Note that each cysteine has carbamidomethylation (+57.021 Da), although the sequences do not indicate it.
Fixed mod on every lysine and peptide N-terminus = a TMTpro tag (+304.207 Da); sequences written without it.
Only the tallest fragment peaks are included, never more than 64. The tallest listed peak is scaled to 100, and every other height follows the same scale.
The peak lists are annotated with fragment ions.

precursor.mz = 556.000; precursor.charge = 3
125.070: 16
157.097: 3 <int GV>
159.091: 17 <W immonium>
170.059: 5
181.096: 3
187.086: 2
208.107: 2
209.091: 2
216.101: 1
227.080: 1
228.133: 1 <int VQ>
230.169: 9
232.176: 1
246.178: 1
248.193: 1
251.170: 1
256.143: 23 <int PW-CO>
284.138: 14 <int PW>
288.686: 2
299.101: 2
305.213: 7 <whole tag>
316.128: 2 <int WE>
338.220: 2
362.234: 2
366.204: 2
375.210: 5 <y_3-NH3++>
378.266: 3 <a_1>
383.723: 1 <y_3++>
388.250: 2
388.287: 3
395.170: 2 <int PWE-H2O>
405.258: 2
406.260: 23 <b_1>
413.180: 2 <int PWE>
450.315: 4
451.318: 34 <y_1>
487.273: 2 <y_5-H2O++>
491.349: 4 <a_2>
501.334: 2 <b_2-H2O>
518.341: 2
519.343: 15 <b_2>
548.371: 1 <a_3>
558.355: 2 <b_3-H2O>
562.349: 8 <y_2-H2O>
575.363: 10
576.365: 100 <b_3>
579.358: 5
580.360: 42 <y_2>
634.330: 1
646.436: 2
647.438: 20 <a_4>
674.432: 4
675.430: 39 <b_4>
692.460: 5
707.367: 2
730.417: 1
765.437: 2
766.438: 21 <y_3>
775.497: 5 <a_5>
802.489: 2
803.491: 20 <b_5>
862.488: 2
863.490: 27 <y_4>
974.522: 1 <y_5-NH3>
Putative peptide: TIGVQPWEK (very high, 99%)
Modifications: only the fixed ones
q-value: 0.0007
Observed mass: 1664.978 Da

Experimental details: The peptides result from digestion with trypsin. The instrument in this experiment was Orbitrap Exploris 480. Fragment peaks have been charge-reduced to 1+ wherever their charge could be determined.